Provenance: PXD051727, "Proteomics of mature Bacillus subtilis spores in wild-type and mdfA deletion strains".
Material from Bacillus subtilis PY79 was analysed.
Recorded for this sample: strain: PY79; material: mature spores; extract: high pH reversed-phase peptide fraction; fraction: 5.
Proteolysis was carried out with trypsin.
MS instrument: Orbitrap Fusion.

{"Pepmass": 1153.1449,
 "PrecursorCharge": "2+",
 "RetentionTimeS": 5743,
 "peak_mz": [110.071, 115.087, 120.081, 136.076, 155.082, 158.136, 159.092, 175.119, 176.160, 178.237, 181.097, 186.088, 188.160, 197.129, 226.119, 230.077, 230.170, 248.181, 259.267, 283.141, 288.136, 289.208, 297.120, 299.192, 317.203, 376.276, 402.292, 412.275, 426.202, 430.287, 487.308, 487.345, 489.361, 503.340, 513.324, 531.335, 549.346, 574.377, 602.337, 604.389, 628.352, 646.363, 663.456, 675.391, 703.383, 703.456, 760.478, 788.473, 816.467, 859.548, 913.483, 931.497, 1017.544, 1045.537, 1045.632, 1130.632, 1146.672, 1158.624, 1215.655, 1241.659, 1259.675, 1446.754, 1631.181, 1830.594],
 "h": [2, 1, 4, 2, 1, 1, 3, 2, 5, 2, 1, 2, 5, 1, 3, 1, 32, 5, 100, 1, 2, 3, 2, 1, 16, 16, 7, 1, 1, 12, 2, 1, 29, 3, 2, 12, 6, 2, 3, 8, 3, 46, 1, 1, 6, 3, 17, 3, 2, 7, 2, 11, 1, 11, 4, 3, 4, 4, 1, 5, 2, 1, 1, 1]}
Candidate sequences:
  [TMT6plex]-SLTN[Deamidated]GIDNITWVGVDLK[TMT6plex] picked at isotope +1	90%
Theoretical neutral mass: 2303.2779 Da
Cleavages seen: 16 of 16
Protein match: Uncharacterized protein YqfD (yqfD, P54469)
Taxon: Bacillus subtilis
Stretches of unproven order: none
Fragment ions: 376.276 -> y1+, 489.361 -> y2+, 604.389 -> y3+, 703.456 -> y4+, 760.478 -> y5+, 859.548 -> y6+, 1045.632 -> y7+, 1146.672 -> y8+, 317.203 -> b1+, 430.287 -> b2+, 531.335 -> b3+, 646.363 -> b4+, 703.383 -> b5+, 816.467 -> b6+, 931.497 -> b7+, 1045.537 -> b8+, 1158.624 -> b9+, 1259.675 -> b10+, 412.275 -> b2-H2O+, 513.324 -> b3-H2O+, 628.352 -> b4-H2O+, 913.483 -> b7-H2O+, 1241.659 -> b10-H2O+, 289.208 -> a1+, 402.292 -> a2+, 503.340 -> a3+, 675.391 -> a5+, 788.473 -> a6+, 1017.544 -> a8+, 1130.632 -> a9+, 230.077 -> int DN, 288.136 -> int TW, 159.092 -> imm. W, 230.170 -> tag ion